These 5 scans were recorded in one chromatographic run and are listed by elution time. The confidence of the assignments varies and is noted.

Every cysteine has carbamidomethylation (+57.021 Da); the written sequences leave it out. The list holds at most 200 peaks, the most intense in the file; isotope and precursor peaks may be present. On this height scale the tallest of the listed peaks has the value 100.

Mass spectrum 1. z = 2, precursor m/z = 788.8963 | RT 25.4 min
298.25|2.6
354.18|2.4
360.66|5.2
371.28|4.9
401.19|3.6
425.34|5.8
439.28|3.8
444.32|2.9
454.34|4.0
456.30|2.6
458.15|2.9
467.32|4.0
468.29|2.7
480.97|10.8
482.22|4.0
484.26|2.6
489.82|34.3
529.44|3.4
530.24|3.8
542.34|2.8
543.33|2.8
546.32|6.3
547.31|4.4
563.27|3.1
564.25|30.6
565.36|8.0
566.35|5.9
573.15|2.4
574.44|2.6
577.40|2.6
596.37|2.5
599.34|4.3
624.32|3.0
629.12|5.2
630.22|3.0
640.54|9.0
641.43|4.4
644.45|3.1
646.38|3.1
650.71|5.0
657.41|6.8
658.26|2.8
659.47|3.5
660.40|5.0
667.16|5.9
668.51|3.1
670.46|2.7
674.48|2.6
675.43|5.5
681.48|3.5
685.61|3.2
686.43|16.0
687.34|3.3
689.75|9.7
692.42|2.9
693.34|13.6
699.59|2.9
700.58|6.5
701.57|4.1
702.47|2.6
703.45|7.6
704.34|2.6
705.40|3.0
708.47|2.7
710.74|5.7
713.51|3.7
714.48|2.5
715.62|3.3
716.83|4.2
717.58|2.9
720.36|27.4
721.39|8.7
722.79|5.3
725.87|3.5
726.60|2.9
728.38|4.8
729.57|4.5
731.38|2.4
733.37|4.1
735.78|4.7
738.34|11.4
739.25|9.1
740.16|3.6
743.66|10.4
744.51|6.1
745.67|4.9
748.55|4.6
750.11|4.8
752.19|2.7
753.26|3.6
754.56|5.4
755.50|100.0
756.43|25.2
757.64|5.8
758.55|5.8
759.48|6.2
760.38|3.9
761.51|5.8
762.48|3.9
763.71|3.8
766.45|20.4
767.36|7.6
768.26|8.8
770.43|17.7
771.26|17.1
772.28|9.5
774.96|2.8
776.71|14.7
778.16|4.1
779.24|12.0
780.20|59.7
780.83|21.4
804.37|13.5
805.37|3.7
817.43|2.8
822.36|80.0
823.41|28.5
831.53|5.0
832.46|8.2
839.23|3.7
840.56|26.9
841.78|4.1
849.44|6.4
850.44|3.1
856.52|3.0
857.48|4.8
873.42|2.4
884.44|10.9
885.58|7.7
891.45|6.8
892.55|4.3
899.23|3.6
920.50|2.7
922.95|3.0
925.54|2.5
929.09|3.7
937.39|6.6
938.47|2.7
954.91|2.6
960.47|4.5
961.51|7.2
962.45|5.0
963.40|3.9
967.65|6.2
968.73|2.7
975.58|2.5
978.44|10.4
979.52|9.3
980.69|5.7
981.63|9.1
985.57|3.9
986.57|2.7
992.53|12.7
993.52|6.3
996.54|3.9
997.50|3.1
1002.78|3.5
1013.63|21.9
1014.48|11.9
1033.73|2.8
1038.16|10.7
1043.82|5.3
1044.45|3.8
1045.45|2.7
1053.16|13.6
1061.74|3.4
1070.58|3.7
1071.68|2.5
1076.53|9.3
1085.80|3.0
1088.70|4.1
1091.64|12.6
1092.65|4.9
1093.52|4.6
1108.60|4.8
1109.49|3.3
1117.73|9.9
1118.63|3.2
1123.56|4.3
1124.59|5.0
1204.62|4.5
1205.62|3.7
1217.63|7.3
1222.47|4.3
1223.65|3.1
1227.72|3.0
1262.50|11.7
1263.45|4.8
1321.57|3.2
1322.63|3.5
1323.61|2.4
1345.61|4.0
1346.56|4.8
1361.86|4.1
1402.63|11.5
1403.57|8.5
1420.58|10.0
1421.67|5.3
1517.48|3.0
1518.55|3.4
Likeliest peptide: RVVVWDEEGFQGR
Confidence: very strong
Peaks accounted for: b4+ (454.34); y5-H2O+ (546.32); y5+ (564.25); y5+ iso1 (565.36); b5+ (640.54); b5+ iso1 (641.43); y6+ (693.34); b6-NH3+ (738.34); b6+ (755.50); b6+ iso1 (756.43); precursor-H2O++ (780.20); y7-H2O+ (804.37); y7+ (822.36); y7+ iso1 (823.41); b7+ (884.44); b7+ iso1 (885.58); y8+ (937.39); y8+ iso1 (938.47); b8+ (1013.63); b8+ iso1 (1014.48); b9+ (1070.58); b9+ iso1 (1071.68); y9+ (1123.56); b10+ (1217.63); y11+ (1321.57); b11+ (1345.61); b12+ (1402.63); b12+ iso1 (1403.57); y12+ (1420.58); y12+ iso1 (1421.67)

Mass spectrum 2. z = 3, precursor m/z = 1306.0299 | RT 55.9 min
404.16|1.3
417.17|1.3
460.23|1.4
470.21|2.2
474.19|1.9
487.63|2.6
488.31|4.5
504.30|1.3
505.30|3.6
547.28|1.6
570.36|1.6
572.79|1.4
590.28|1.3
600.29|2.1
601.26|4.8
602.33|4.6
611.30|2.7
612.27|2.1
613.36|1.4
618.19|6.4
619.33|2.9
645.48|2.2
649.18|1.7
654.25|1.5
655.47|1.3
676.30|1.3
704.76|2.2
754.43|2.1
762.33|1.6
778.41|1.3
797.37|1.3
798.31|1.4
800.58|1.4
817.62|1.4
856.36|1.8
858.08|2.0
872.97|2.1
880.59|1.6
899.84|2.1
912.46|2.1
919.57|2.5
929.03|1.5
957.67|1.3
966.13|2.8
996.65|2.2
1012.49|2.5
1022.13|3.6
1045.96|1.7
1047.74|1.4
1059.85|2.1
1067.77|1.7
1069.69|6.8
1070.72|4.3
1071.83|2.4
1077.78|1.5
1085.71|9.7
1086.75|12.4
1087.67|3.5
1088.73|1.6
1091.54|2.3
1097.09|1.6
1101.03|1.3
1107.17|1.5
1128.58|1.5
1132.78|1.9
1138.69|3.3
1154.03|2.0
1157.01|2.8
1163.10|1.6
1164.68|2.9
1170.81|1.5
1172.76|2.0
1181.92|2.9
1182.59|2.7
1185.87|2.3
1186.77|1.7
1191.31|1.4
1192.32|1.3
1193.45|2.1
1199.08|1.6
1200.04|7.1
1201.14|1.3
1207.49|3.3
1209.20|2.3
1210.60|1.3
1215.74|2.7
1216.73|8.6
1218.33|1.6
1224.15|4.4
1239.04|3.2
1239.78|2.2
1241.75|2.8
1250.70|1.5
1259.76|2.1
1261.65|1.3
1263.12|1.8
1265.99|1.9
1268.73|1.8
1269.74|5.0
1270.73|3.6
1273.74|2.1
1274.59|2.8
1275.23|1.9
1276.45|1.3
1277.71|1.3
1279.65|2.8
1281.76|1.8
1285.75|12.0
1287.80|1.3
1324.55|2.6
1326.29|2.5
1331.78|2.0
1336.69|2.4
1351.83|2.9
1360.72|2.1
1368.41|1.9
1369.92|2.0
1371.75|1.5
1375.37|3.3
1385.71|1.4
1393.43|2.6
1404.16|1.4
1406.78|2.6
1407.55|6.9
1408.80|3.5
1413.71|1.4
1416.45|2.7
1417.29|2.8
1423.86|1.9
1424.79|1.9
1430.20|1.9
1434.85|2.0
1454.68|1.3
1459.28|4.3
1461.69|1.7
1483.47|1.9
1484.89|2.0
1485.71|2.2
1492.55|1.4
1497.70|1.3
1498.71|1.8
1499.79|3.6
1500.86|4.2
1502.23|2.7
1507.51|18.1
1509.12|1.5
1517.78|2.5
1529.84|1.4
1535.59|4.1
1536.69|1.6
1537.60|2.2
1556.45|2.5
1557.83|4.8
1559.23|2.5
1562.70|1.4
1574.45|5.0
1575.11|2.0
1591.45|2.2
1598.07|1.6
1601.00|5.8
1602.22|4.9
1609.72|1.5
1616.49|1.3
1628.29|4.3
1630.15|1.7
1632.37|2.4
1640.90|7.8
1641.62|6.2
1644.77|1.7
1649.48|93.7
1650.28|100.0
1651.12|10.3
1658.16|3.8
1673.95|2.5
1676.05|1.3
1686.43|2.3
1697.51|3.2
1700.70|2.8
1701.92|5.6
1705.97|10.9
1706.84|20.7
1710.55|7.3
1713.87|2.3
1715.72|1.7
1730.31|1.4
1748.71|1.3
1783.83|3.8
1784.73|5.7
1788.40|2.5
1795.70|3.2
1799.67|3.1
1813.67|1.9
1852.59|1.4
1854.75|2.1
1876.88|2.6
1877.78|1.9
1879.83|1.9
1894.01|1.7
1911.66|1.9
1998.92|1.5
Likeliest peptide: NSFGVIPSTPLAIHTPLM(+15.99)PN(+0.98)QSIDVSLPLNTLGPVMK
Confidence: very weak
Could also be: NSFGVIPSTPLAIHTPLM(+15.99)PNQ(+0.98)SIDVSLPLNTLGPVMK (very weak); NSFGVIPSTPLAIHTPLMPNQSIDVSLPLN(+0.98)TLGPVM(+15.99)K (very weak); NSFGVIPSTPLAIHTPLM(+15.99)PNQSIDVSLPLNTLGPVMK via the M+1 peak (very weak)
Peaks accounted for under the best match: b5+ (505.30); b6-H2O+ (600.29); b6+ (618.19); b6+ iso1 (619.33); y10+ (1069.69); y10+ iso1 (1070.72); a11+ (1085.71); y11-H2O+ (1164.68); b23++ (1216.73); y23++ (1241.75); y12+ (1269.74); y12+ iso1 (1270.73); b14+ (1434.85); y28++ (1507.51); y29++ (1557.83); y31++ (1649.48); y32++ (1706.84); y34++ (1784.73)

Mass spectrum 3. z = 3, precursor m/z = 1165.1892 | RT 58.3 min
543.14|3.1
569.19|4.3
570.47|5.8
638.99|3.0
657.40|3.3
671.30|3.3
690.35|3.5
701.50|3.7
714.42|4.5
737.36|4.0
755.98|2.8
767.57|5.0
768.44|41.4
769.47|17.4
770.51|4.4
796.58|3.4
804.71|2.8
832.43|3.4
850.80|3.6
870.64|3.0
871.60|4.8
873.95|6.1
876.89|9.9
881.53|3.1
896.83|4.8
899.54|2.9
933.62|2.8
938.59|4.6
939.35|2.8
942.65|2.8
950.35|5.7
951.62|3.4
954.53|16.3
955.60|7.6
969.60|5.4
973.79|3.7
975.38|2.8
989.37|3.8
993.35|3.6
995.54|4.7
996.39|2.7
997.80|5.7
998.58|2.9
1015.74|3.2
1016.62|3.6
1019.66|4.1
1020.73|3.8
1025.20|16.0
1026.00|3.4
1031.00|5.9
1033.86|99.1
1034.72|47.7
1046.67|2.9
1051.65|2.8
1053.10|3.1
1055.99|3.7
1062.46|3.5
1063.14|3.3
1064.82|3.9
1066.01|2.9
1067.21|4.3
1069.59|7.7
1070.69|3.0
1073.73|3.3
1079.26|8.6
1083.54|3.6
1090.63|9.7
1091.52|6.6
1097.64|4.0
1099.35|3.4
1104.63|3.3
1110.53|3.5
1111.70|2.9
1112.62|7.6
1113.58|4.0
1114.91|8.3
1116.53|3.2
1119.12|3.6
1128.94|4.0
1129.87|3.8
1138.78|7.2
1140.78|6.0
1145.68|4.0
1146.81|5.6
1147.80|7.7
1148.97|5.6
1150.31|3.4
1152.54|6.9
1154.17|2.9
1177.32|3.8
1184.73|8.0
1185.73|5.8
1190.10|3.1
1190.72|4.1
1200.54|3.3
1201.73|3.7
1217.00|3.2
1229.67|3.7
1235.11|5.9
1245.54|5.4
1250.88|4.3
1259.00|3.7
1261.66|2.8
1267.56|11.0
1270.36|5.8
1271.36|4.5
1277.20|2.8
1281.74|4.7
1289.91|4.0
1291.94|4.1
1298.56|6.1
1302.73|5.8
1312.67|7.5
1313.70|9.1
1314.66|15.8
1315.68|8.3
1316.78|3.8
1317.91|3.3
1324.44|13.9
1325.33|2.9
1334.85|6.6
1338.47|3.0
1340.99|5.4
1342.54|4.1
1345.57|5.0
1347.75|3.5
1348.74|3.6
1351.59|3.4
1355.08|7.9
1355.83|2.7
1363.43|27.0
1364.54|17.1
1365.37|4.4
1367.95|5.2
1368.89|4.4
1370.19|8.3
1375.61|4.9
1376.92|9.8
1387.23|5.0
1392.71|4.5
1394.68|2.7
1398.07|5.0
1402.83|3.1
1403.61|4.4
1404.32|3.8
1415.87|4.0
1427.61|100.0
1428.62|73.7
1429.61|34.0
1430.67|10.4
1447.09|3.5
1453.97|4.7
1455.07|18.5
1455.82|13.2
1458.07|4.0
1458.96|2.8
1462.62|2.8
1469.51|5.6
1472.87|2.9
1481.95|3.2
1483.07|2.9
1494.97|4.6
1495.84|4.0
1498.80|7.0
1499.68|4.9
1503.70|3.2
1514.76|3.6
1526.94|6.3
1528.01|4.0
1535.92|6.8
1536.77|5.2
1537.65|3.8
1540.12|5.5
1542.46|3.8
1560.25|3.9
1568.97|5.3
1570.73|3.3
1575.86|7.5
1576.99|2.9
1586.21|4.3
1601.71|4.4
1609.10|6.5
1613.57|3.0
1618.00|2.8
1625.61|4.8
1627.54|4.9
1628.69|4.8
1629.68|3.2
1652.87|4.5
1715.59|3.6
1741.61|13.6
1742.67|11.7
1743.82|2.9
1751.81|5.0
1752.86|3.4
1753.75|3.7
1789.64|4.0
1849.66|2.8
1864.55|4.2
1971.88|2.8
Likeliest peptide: FGFHTVTCCGFIPQVNEWQDDWPTFFTR via the M+1 peak
Confidence: weak
Could also be: FGFHTVTCCGFIPQVN(+0.98)EWQDDWPTFFTR (very weak); FGFHTVTCCGFIPQVNEWQ(+0.98)DDWPTFFTR (very weak); FGFHTVTCCGFIPQ(+0.98)VNEWQDDWPTFFTR (very weak)
A deamidated peptide is hard to tell from a heavier isotope of the unmodified one.
Peaks accounted for under the best match: y6+ (768.44); y6+ iso1 (769.47); b15++ (876.89); y7+ (954.53); y7+ iso1 (955.60); y16++ (1033.86); y8+ (1069.59); y8+ iso1 (1070.69); b9+ (1110.53); b9+ iso1 (1111.70); y10+ (1312.67); b11+ (1314.66); b11+ iso1 (1315.68); b22++ (1363.43); b12+ (1427.61); b12+ iso1 (1428.62); y11+ (1498.80); y11+ iso1 (1499.68); y13+ (1741.61); y13+ iso1 (1742.67); b15+ (1751.81); b15+ iso1 (1752.86)

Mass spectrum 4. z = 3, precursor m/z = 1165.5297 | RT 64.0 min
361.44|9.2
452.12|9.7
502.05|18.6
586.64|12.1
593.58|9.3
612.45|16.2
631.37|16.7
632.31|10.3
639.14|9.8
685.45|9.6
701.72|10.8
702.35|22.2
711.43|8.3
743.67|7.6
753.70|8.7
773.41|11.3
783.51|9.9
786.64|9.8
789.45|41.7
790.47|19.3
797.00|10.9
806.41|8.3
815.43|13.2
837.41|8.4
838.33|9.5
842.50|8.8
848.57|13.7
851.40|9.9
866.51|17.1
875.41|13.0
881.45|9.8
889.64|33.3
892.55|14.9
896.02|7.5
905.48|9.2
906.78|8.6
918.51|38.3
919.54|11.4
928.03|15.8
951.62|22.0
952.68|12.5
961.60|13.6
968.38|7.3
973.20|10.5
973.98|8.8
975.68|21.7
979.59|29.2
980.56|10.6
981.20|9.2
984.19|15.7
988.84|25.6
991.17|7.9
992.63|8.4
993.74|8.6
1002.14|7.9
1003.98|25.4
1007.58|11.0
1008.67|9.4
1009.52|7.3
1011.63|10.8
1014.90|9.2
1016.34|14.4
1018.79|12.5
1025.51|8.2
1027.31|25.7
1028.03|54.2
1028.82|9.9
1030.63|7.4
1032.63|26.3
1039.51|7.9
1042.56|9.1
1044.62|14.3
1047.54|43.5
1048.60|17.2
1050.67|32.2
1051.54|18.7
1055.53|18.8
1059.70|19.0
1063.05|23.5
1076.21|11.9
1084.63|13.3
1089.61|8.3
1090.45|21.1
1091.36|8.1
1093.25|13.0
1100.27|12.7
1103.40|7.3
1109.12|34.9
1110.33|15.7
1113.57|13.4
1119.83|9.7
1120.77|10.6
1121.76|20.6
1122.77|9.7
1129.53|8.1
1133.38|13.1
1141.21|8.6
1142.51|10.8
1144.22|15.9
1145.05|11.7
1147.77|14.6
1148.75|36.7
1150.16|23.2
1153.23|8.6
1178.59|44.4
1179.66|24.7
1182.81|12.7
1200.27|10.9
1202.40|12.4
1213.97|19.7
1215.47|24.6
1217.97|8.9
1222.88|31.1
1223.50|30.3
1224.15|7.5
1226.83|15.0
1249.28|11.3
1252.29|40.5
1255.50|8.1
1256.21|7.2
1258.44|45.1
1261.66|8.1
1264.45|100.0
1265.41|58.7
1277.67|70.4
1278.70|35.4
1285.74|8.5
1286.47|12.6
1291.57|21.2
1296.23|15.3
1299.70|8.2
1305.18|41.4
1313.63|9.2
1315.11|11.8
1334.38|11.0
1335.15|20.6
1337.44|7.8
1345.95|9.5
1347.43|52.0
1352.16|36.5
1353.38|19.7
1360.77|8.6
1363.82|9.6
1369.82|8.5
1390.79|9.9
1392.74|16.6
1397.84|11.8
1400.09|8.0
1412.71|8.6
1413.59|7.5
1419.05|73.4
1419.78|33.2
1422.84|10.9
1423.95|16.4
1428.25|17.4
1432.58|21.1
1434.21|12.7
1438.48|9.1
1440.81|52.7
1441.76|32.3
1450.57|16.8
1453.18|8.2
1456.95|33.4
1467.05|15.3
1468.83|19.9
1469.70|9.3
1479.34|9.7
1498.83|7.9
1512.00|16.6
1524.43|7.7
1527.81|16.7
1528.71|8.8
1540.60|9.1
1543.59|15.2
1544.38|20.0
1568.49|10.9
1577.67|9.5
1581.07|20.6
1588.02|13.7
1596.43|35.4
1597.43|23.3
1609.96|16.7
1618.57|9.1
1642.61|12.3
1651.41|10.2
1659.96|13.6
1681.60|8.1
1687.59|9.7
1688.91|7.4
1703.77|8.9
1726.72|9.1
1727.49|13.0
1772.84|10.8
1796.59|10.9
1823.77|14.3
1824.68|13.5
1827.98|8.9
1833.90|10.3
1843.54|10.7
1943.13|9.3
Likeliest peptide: EFIFSELLANLYSCGDQN(+0.98)TLMEESAEQAQR
Confidence: very weak
Could also be: EFIFSELLAN(+0.98)LYSCGDQNTLMEESAEQAQR (very weak); EFIFSELLANLYSCGDQ(+0.98)NTLMEESAEQAQR (very weak); EFIFSELLANLYSCGDQNTLMEESAEQAQR via the M+1 peak (very weak)
Peaks accounted for under the best match: y5+ (631.37); y6+ (702.35); y7+ (789.45); y7+ iso1 (790.47); b7+ (866.51); y8+ (918.51); y8+ iso1 (919.54); b8-H2O+ (961.60); b8+ (979.59); b8+ iso1 (980.56); y18++ (1028.03); y9-NH3+ (1030.63); b9-H2O+ (1032.63); y9+ (1047.54); y9+ iso1 (1048.60); b9+ (1050.67); b9+ iso1 (1051.54); y10+ (1178.59); y10+ iso1 (1179.66); y21++ (1222.88); y22++ (1258.44); b11+ (1277.67); b11+ iso1 (1278.70); y11+ (1291.57); y23++ (1315.11); y12+ (1392.74); b12-H2O+ (1422.84); b12+ (1440.81); b12+ iso1 (1441.76); b13+ (1527.81); b13+ iso1 (1528.71); y28++ (1609.96)

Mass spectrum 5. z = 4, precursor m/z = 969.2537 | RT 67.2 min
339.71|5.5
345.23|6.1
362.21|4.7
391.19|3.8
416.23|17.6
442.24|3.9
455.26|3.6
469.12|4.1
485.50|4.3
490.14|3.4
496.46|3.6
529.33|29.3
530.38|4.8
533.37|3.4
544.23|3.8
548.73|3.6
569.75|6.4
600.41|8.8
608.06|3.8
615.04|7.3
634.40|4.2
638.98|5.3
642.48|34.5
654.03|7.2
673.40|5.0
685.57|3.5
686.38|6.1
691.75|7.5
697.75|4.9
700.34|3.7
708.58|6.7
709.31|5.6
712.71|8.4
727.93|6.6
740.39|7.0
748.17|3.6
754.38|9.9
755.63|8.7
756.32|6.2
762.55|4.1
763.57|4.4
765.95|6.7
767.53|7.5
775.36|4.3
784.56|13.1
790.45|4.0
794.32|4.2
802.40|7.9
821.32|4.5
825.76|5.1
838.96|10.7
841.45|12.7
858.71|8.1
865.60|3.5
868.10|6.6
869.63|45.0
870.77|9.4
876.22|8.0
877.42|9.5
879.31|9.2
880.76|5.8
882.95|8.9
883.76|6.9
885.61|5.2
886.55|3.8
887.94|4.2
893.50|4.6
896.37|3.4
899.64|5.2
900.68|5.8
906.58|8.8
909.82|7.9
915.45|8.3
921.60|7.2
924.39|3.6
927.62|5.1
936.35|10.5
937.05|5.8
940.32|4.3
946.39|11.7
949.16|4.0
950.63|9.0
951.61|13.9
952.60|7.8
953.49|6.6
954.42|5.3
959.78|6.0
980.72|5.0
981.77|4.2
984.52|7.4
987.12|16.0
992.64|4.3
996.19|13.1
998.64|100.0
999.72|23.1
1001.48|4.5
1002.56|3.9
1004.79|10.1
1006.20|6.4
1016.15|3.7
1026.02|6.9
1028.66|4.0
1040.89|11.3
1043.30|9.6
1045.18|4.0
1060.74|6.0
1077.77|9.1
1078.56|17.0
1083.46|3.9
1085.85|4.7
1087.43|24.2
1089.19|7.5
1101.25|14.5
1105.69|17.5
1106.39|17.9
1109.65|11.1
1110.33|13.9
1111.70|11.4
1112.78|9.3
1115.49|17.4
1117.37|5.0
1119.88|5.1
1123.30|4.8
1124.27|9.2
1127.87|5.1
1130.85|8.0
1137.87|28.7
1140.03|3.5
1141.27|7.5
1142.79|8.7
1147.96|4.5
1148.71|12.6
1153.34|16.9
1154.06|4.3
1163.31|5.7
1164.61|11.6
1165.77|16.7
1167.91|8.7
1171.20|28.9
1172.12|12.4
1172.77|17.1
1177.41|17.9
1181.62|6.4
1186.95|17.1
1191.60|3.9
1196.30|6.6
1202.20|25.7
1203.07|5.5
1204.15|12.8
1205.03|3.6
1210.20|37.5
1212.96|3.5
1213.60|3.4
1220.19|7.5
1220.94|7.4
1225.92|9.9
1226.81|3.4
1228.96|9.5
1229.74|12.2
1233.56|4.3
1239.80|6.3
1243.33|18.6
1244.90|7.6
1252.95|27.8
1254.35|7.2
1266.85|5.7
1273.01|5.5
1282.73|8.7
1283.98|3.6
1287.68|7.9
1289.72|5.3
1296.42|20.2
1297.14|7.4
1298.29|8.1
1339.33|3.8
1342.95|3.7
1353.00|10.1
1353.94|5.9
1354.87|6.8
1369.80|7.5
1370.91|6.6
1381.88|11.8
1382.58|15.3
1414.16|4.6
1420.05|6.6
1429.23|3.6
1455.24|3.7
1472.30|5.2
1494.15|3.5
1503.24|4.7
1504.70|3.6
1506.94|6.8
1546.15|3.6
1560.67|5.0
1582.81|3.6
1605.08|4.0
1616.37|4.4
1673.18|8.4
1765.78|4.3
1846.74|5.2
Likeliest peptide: VFDKYMTISGFQIEETIDRETSGNLENLLLAVVK via the M+1 peak
Confidence: weak
Could also be: VFDKYMTISGFQIEETIDR(+0.98)ETSGNLENLLLAVVK (very weak); VFDKYMTISGFQ(+0.98)IEETIDRETSGNLENLLLAVVK (very weak)
Peaks accounted for under the best match: y3+ (345.23); b3+ (362.21); y4+ (416.23); y5+ (529.33); y5+ iso1 (530.38); y6+ (642.48); y7+ (755.63); y8+ (869.63); y8+ iso1 (870.77); y17++ (936.35); y9+ (998.64); y9+ iso1 (999.72); y19++ (1043.30); y10+ (1111.70); y10+ iso1 (1112.78); b19++ (1137.87); b20++ (1202.20); b32+++ (1210.20); y11+ (1225.92); y11+ iso1 (1226.81); y22++ (1228.96); y12+ (1282.73); b11+ (1289.72); b22++ (1296.42); y13+ (1369.80); y13+ iso1 (1370.91); b24++ (1381.88); b29++ (1673.18)

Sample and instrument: The sample comes from Rattus norvegicus. Sample details: strain: Brown Norway; material: retina. Proteins were subjected to digestion with trypsin. Spectra from LTQ Orbitrap Velos. Expect fragment mass errors of up to 0.5 m/z.